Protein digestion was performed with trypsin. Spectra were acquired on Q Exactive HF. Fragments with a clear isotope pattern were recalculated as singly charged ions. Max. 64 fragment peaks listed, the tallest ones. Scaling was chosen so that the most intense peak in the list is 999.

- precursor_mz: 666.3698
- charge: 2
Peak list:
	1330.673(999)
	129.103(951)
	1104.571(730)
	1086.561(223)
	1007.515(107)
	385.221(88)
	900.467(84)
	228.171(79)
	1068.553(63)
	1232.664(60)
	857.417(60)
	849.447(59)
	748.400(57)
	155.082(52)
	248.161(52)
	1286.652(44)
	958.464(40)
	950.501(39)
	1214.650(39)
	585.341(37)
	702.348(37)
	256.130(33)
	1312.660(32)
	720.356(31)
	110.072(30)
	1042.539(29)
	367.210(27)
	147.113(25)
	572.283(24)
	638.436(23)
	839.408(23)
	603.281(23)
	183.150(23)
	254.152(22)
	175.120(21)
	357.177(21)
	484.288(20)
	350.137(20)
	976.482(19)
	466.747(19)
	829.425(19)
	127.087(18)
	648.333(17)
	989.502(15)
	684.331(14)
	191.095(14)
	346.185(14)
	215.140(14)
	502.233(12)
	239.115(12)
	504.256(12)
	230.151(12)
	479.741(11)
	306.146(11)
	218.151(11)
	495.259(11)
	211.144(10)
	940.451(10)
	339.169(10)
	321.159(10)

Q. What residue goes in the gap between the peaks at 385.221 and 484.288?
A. Taking the difference yields 99.067, in agreement with valine (V), residue mass 99.068.

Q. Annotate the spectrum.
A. 147.113 -> y1 | 248.161 -> y2 | 385.221 -> y3 | 484.288 -> y4 | 585.341 -> y5 | 748.400 -> y6 | 849.447 -> y7 | 950.501 -> y8 | 1007.515 -> y9 | 1104.571 -> y10 | 1232.664 -> y11 | 228.171 -> b2 | 129.103 -> y1-H2O | 230.151 -> y2-H2O | 367.210 -> y3-H2O | 466.747 -> y8-H2O++ | 989.502 -> y9-H2O | 495.259 -> y9-H2O++ | 1086.561 -> y10-H2O | 1214.650 -> y11-H2O | 211.144 -> b2-NH3 | 256.130 -> int(PGT) | 357.177 -> int(PGTT) | 110.072 -> imm(H)

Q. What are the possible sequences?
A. VKPGTTYTVHTK, secure

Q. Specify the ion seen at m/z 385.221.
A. m/z 385.221 represents y3, namely the last 3 residues (HTK), charge 1+.

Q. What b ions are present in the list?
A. b2.